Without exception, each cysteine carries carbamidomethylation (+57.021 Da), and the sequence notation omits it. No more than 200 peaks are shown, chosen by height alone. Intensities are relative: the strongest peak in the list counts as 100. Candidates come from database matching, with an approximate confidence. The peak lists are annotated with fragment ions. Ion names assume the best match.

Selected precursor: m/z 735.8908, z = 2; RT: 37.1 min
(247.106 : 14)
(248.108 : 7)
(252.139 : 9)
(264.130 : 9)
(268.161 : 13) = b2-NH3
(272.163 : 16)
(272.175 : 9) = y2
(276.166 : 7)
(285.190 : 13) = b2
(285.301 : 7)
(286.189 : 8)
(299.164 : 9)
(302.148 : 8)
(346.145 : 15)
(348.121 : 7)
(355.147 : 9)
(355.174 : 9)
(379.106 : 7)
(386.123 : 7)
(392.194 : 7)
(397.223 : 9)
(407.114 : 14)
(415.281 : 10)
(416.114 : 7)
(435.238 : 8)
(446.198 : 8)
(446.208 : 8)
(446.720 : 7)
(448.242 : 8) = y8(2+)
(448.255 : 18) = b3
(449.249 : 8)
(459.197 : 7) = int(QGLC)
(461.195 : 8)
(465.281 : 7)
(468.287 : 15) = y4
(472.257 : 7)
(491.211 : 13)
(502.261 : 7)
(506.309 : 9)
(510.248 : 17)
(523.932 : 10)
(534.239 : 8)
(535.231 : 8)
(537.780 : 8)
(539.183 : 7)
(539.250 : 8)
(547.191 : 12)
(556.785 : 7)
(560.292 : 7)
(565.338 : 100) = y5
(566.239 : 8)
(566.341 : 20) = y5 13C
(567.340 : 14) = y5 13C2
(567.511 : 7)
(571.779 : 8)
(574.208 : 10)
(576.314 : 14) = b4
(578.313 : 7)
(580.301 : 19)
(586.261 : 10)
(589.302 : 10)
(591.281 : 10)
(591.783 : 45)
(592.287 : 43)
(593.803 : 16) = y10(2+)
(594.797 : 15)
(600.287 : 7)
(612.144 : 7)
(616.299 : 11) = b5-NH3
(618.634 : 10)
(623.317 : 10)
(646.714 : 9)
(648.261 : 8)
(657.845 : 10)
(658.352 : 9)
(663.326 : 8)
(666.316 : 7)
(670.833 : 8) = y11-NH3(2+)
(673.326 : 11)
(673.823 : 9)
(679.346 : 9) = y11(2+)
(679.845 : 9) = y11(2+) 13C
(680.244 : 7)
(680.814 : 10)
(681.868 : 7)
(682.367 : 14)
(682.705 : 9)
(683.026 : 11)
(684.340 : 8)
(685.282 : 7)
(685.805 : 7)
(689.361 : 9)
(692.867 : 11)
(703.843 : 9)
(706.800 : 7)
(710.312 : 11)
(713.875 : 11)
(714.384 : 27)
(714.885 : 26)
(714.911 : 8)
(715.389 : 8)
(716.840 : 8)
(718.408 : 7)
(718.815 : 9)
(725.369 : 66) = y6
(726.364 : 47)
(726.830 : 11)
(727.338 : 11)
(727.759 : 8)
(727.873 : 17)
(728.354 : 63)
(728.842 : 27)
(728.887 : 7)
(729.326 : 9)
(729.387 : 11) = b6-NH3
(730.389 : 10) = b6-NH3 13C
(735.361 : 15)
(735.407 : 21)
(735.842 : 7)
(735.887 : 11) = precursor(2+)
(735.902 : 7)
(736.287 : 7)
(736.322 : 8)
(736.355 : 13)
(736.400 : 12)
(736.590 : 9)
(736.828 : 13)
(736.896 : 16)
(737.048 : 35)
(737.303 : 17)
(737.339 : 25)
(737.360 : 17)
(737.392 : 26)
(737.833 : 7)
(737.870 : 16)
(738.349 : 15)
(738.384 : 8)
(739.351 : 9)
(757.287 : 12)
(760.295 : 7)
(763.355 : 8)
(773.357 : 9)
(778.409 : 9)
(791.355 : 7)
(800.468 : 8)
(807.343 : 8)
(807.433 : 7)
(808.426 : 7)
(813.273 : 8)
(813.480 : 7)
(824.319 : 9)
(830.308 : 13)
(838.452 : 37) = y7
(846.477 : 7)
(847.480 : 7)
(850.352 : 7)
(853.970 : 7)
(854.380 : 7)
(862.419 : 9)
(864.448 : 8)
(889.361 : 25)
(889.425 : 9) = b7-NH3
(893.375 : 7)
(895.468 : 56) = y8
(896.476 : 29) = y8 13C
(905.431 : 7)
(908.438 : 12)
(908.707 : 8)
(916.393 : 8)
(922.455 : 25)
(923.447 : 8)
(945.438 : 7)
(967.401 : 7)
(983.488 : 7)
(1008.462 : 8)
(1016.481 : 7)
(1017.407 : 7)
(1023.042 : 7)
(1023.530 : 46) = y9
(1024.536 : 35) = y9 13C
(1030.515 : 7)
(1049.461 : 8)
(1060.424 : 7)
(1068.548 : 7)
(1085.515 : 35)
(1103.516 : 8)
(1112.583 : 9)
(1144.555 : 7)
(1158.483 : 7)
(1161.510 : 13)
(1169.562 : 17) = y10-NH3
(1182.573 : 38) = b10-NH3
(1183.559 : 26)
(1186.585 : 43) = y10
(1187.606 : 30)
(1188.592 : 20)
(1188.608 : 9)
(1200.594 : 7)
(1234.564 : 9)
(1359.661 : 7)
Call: LK[Carbamyl]YQGLCPPVPR [0.85]; else [Carbamyl]-LKYQGLCPPVPR [0.05]
Modified residues: carbamylation on K2; Formula: C66H107N19O17S; Precursor mass error: -9.7 ppm; Intensity explained: 26%; Cleavages seen: 9 of 11

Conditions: Protease: trypsin. Run on timsTOF Pro.